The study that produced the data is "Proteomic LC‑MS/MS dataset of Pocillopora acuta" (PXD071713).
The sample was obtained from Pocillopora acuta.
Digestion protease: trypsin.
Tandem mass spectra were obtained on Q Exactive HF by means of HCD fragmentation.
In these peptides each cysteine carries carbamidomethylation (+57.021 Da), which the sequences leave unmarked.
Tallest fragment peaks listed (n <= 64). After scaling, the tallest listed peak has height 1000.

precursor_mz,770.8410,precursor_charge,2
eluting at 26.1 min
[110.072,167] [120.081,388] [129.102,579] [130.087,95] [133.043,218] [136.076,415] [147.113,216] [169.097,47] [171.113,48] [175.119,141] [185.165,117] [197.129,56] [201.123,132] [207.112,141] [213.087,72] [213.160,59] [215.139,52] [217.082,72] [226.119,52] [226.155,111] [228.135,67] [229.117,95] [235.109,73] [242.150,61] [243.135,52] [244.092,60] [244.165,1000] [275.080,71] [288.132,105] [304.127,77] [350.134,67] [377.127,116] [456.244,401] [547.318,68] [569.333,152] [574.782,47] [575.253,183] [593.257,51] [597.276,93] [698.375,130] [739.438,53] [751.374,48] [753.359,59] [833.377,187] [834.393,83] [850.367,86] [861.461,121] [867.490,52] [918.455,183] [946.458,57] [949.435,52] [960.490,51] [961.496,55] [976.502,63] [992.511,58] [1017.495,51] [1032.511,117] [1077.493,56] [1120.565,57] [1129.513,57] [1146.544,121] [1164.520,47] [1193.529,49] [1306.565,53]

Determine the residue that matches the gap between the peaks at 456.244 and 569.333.
The gap equals 113.089 and corresponds to leucine or isoleucine (L/I), which has a residue mass of 113.084.

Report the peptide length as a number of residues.
The peptide has 13 residues.

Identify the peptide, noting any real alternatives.
FSCNNGYELPDPK
Posterior probability: 0.99

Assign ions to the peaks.
- 120.081: immonium F
- 129.102: y1-H2O
- 130.087: y1-NH3
- 133.043: immonium C(cam)
- 136.076: immonium Y
- 147.113: y1
- 207.112: a2
- 213.087: internal PD
- 215.139: internal EL-CO
- 226.155: y2-H2O
- 235.109: b2
- 243.135: internal EL
- 244.165: y2
- 275.080: internal CN
- 350.134: internal GYE
- 377.127: b3-H2O
- 456.244: y4
- 569.333: y5
- 698.375: y6
- 918.455: y8
- 1032.511: y9
- 1129.513: y10-NH3
- 1146.544: y10
- 1306.565: y11